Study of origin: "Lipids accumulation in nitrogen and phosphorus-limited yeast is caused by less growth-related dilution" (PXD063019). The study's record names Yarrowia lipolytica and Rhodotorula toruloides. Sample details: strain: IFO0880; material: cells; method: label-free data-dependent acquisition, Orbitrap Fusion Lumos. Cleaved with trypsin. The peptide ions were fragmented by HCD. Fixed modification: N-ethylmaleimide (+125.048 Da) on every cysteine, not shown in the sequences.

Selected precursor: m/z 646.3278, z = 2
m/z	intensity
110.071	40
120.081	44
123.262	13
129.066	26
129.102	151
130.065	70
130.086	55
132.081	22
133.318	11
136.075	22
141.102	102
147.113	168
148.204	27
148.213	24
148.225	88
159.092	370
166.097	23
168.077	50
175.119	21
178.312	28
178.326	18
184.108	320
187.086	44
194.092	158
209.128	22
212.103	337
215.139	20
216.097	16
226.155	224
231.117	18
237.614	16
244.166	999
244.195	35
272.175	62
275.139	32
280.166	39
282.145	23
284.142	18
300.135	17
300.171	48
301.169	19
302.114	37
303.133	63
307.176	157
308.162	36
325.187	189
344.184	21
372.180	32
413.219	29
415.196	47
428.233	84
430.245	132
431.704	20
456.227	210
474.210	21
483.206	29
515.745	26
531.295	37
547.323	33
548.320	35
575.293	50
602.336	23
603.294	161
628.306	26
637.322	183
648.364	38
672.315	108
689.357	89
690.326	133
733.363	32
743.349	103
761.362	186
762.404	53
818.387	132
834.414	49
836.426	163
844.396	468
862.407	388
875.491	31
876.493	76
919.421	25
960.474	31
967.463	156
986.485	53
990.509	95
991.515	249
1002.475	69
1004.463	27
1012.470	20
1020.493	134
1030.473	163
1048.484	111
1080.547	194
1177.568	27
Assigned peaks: F immonium = 120.081 | y1-H2O = 129.102 | y1-NH3 = 130.086 | y1 = 147.113 | W immonium = 159.092 | a2 = 184.108 | b2-H2O = 194.092 | b2 = 212.103 | y2-H2O = 226.155 | y2 = 244.166 | b3-H2O = 307.176 | b3-NH3 = 308.162 | b3 = 325.187 | y3-NH3 = 413.219 | a4 = 428.233 | y3 = 430.245 | b4 = 456.227 | y4 = 531.295 | y5 = 602.336 | b5 = 603.294 | p-H2O++ = 637.322 | b6-H2O = 672.315 | y6 = 689.357 | b6 = 690.326 | a7 = 733.363 | b7-H2O = 743.349 | b7 = 761.362 | a8 = 834.414 | y7 = 836.426 | b8-H2O = 844.396 | b8 = 862.407 | y8 = 967.463 | a9 = 1020.493 | b9-H2O = 1030.473 | b9 = 1048.484 | y9 = 1080.547
Plausible peptides: {"QT(-h2o)LMFSATWPK": "probable, 90%"}
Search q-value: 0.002